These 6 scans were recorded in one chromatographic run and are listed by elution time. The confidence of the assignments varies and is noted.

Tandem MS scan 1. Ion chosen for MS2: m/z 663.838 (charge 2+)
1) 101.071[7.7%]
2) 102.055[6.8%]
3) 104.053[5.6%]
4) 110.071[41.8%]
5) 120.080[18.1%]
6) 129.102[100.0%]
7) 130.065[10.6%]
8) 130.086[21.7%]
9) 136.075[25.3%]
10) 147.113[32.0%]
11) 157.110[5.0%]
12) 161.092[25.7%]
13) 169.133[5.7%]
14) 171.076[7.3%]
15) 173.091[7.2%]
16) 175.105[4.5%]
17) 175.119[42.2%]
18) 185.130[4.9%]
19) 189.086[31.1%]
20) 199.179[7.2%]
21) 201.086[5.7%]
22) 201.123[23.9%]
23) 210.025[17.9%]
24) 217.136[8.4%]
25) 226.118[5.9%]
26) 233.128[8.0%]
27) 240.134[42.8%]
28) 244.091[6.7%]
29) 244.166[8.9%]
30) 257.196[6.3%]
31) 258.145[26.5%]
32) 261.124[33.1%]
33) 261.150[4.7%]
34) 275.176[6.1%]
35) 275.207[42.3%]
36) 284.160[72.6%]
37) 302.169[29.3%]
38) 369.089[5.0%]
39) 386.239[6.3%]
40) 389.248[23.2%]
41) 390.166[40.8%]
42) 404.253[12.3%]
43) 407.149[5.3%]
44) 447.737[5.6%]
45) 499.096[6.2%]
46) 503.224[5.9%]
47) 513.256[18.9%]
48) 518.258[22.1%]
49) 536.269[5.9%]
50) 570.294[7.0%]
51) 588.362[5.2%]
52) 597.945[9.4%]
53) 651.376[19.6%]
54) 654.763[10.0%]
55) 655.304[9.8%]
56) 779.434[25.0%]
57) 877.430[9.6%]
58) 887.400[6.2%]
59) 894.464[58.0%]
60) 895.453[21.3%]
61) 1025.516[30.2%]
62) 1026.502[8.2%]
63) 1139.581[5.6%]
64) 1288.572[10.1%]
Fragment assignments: 147.113 [y1]; 275.207 [y2]; 389.248 [y3]; 651.376 [y5]; 779.434 [y6]; 894.464 [y7]; 447.737 [y7^2]; 1025.516 [y8]; 513.256 [y8^2]; 189.086 [b2]; 302.169 [b3]; 129.102 [y1-18]; 130.086 [y1-17]; 257.196 [y2-18]; 877.430 [y7-17]; 171.076 [b2-18]; 284.160 [b3-18]; 161.092 [a2]; 201.123 [int SL]; 244.091 [int N(deam)Q]; 101.071 [imm. Q]; 104.053 [imm. M]; 136.075 [imm. Y]
Likeliest peptide: TSLMN(deam)QYVNKK, probability 90% or TSLMNQ(deam)YVNKK, probability 10%
Same sequence; the site is what is uncertain.
Elemental formula: C57H95N15O19S
From protein: Ras-related protein Rab-7a (RAB7A, P51149)
Order taken from the database: T1-S2, Y7-V8

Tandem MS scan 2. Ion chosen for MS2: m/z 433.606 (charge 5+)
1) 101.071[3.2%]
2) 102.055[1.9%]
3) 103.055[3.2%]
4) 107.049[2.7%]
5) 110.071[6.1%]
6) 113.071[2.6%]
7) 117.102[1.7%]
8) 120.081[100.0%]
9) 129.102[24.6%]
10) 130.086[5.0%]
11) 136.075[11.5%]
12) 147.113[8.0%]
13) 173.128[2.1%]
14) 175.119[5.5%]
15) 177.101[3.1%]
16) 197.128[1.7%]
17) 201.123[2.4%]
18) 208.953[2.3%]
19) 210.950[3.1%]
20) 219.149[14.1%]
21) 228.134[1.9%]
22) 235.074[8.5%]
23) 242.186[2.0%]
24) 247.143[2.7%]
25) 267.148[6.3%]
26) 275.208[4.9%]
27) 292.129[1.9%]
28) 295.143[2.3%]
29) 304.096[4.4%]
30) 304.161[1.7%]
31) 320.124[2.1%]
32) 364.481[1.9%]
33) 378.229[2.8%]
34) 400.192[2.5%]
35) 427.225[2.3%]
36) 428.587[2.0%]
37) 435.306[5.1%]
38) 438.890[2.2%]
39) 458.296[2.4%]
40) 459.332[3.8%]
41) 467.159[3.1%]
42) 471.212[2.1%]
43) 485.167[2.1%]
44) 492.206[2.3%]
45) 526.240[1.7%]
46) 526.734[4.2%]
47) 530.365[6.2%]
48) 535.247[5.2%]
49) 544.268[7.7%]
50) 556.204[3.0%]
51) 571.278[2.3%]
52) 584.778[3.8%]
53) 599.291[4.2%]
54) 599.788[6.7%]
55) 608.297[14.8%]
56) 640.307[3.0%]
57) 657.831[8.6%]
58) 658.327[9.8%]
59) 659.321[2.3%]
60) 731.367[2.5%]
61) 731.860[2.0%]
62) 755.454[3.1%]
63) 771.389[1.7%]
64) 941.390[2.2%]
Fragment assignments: 147.113 [y1]; 275.208 [y2]; 544.268 [y8^2]; 608.297 [y9^2]; 657.831 [y10^2]; 438.890 [y10^3]; 731.367 [y11^2]; 235.074 [b2]; 485.167 [b4]; 556.204 [b5]; 129.102 [y1-18]; 130.086 [y1-17]; 599.291 [y9-18^2]; 599.788 [y9-17^2]; 304.096 [b3-18]; 467.159 [b4-18]; 492.206 [b5-64]; 219.149 [int FV-28]; 228.134 [int VQ]; 247.143 [int FV]; 267.148 [int FF-28]; 295.143 [int FF]; 101.071 [imm. Q]; 102.055 [imm. E]; 110.071 [imm. H]; 120.081 [imm. F]; 136.075 [imm. Y]; 658.327 [y10^2 isotope]
Likeliest peptide: M(ox)SSYAFFVQTC(cam)REEHKK, probability 99%
Elemental formula: C94H142N26O29S2
Order taken from the database: M1-S2, S3-Y4, T10-H15

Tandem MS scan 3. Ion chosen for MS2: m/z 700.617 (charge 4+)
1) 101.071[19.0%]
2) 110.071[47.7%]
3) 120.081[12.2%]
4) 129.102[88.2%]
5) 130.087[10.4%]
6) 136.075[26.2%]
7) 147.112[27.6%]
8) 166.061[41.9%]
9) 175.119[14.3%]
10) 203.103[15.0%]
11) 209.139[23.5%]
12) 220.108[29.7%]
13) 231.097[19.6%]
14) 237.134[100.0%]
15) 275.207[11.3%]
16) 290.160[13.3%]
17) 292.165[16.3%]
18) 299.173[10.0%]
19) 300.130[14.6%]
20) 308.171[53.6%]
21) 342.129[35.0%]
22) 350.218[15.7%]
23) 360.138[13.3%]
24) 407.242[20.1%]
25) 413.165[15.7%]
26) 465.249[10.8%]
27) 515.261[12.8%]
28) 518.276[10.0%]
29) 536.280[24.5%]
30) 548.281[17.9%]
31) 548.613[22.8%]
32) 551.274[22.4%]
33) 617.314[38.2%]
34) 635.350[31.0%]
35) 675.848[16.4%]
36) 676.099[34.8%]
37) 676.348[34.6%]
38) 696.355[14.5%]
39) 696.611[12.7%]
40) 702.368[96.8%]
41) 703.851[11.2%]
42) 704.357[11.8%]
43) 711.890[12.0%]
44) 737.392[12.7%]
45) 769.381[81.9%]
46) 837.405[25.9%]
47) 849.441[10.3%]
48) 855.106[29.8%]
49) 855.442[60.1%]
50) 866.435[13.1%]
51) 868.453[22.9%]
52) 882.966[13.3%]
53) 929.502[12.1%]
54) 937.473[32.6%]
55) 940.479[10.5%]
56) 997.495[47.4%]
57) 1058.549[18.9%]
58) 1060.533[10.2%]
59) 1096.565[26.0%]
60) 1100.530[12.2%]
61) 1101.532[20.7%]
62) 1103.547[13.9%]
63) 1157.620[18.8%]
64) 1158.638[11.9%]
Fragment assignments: 147.112 [y1]; 275.207 [y2]; 929.502 [y8]; 1058.549 [y9]; 1157.620 [y10]; 711.890 [y12^2]; 882.966 [y15^2]; 940.479 [y16^2]; 855.106 [y22^3]; 675.848 [y23^4]; 237.134 [b2]; 350.218 [b3]; 465.249 [b4]; 548.281 [b14^3]; 1103.547 [b19^2]; 129.102 [y1-18]; 130.087 [y1-17]; 209.139 [a2]; 696.355 [p-17^4]; 101.071 [imm. Q]; 110.071 [imm. H]; 120.081 [imm. F]; 136.075 [imm. Y]; 548.613 [b14^3 isotope]; 676.099 [y23^4 isotope]; 676.348 [y23^4 2nd isotope]; 696.611 [p-17^4 isotope]; 855.442 [y22^3 isotope]
Likeliest peptide: VHLDKAQQN(deam)NVEHKVETFSGVYKK, probability 80% or VHLDKAQQNN(deam)VEHKVETFSGVYKK, probability 10%
Same sequence; the site is what is uncertain.
From protein: Small ribosomal subunit protein eS7 (RPS7, P62081)

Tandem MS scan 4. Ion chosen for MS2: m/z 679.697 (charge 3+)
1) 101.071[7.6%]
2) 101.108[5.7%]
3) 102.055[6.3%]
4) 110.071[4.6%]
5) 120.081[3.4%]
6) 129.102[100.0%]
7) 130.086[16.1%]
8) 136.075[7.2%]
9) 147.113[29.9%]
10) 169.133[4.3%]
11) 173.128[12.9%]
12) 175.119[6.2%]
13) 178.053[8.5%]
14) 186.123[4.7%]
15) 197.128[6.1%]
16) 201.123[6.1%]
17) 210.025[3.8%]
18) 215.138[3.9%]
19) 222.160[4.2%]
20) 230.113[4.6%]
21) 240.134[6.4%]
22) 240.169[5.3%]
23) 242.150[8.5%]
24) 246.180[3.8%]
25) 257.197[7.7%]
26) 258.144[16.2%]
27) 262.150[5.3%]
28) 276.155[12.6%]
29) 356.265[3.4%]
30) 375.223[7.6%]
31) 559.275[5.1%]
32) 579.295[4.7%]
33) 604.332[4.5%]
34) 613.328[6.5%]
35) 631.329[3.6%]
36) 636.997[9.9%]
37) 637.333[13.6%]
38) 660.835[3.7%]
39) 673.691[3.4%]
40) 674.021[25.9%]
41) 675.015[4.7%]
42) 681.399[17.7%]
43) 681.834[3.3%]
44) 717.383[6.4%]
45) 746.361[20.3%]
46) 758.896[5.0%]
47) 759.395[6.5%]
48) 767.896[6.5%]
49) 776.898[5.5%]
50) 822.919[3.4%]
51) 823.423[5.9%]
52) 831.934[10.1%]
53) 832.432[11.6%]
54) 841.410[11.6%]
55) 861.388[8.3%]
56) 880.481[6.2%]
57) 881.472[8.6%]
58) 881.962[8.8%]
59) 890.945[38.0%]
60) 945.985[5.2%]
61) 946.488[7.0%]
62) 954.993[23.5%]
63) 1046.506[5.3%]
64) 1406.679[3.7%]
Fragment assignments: 147.113 [y1]; 276.155 [y2]; 375.223 [y3]; 604.332 [y5]; 880.481 [y7]; 776.898 [y12^2]; 841.410 [y13^2]; 890.945 [y14^2]; 954.993 [y15^2]; 636.997 [y15^3]; 257.197 [b2]; 129.102 [b2^2]; 356.265 [b3]; 660.835 [b10^2]; 717.383 [b11^2]; 767.896 [b12^2]; 831.934 [b13^2]; 881.472 [b14^2]; 945.985 [b15^2]; 130.086 [y1-17]; 258.144 [y2-18]; 946.488 [y15-17^2]; 240.169 [b2-17]; 758.896 [b12-18^2]; 759.395 [b12-17^2]; 822.919 [b13-18^2]; 823.423 [b13-17^2]; 101.108 [a1]; 673.691 [p-18^3]; 674.021 [p-17^3]; 197.128 [int LT-18]; 215.138 [int LT]; 230.113 [int TQ]; 101.071 [imm. Q]; 102.055 [imm. E]; 136.075 [imm. Y]; 637.333 [y15^3 isotope]; 832.432 [b13^2 isotope]
Likeliest peptide: KKVENTRWDYLTQVEK, probability 99%
Elemental formula: C91H145N25O28
From protein: Calcyclin-binding protein (CACYBP, Q9HB71)
Order taken from the database: N5-D9

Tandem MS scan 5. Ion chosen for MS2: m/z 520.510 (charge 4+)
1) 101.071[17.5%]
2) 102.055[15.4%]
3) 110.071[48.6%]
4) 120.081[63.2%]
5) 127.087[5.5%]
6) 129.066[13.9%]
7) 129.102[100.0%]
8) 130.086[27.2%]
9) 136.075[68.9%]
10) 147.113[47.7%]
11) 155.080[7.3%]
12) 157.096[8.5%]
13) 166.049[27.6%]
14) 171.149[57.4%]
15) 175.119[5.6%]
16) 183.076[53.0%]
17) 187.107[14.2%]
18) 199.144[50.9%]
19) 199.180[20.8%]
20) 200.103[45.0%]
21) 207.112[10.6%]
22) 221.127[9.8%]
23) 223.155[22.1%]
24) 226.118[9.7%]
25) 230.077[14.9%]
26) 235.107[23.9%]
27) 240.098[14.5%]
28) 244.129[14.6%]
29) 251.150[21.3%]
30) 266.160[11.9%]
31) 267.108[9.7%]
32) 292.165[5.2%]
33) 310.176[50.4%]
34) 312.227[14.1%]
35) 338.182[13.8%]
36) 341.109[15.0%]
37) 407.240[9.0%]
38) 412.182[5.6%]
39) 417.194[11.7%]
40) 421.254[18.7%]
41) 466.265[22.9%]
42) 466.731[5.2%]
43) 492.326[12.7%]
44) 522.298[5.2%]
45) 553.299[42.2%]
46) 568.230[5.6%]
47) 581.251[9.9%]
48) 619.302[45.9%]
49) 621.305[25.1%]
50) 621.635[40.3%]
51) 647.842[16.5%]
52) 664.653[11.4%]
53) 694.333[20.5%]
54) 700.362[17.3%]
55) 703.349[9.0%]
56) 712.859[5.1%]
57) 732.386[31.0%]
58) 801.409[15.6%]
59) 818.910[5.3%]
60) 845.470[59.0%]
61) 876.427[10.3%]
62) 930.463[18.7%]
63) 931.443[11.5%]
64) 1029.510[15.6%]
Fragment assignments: 147.113 [y1]; 310.176 [y2]; 466.265 [y4]; 553.299 [y5]; 700.362 [y6]; 801.409 [y7]; 930.463 [y8]; 1029.510 [y9]; 647.842 [y11^2]; 818.910 [y14^2]; 876.427 [y15^2]; 200.103 [b2]; 129.102 [y1-18]; 130.086 [y1-17]; 292.165 [y2-18]; 703.349 [y12-18^2]; 931.443 [y16-18^2]; 183.076 [b2-17]; 157.096 [int GV]; 207.112 [int FS-28]; 226.118 [int SGV-18]; 230.077 [int N(deam)N]; 235.107 [int FS]; 244.129 [int SGV]; 266.160 [int HK]; 267.108 [int EH]; 101.071 [imm. Q]; 102.055 [imm. E]; 110.071 [imm. H]; 120.081 [imm. F]; 136.075 [imm. Y]
Likeliest peptide: AQQN(deam)NVEHKVETFSGVYK, probability 50% or AQQNN(deam)VEHKVETFSGVYK, probability 30% or AQQ(deam)NNVEHKVETFSGVYK, probability 15% or AQQNNVEHKVETFSGVYK via the M+1 peak, probability 5%
From protein: Small ribosomal subunit protein eS7 (RPS7, P62081)

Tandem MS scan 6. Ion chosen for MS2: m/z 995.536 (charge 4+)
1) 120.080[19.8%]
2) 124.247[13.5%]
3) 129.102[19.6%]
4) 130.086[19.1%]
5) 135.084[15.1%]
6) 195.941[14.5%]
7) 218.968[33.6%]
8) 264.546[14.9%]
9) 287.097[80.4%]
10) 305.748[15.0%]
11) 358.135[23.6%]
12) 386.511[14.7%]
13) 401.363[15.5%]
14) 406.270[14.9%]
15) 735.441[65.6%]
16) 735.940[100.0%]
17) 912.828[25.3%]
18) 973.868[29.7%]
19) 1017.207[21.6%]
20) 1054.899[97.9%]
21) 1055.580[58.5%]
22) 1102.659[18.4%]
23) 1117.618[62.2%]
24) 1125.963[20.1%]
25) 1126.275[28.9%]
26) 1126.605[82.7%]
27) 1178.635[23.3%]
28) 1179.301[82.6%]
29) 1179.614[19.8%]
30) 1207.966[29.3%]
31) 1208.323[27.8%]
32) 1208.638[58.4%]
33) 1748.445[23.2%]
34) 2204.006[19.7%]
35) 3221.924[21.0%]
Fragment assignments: 735.441 [y12^2]; 1117.618 [y19^2]; 973.868 [y25^3]; 1125.963 [y29^3]; 1178.635 [y31^3]; 287.097 [b3]; 358.135 [b4]; 129.102 [y1-18]; 130.086 [y1-17]; 735.940 [y12^2 isotope]
Likeliest peptide: DGNASGTTLLEALDC(cam)ILPPTRPTDKPLRLPLQDVYK via the M+1 peak, probability 60%

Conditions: The analysed material came from Homo sapiens. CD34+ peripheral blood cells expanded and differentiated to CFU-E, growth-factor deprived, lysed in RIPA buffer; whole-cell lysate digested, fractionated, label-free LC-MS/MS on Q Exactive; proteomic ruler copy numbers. The sample: strain: primary erythroid progenitor (CFU-E) cells; material: whole cell lysate; clinical group: healthy donor; treatment: unstimulated, growth factor deprived; method: label-free LC-MS/MS, Q Exactive. Proteins were proteolysed with trypsin. These are HCD spectra.